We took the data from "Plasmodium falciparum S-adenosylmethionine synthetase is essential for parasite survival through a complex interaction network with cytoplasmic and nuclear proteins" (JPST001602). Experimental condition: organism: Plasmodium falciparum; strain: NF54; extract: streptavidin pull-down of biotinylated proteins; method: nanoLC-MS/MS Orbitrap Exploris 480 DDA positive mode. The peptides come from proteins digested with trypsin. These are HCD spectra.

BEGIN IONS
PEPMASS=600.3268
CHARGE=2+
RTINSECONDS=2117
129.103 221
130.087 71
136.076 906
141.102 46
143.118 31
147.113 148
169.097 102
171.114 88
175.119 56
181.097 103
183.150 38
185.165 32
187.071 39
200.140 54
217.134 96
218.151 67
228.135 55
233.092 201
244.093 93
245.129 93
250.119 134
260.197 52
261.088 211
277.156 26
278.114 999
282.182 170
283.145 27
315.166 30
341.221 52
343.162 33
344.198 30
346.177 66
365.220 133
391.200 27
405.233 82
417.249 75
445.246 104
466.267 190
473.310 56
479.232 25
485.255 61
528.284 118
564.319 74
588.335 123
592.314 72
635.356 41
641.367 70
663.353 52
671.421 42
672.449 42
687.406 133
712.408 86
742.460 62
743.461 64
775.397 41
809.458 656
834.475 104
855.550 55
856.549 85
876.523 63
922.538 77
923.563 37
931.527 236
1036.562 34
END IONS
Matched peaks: 278.114 b2+; 136.076 imm. Y; 809.458 y7+; 129.103 y1-H2O+; 261.088 b2-NH3+; 282.182 IPA internal; 147.113 y1+; 250.119 a2+; 365.220 y3+; 528.284 y4+; 445.246 PALY internal; 169.097 PA internal; 712.408 y6+; 405.233 y7++; 922.538 y8+; 592.314 PALYF internal; 130.087 y1-NH3+; 641.367 y5+; 218.151 y2+; 228.135 NI internal; 200.140 y2-H2O+; 663.353 PALYFA internal; 141.102 PA-CO internal; 391.200 b3+; 277.156 LY internal
Proposed peptide: YNIPALYFAK [99%]
Chemical formula: C60H86N12O14
Theoretical neutral mass: 1198.6386 Da
Matched intensity: 63%
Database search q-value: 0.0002
Observed mass: 1198.639 Da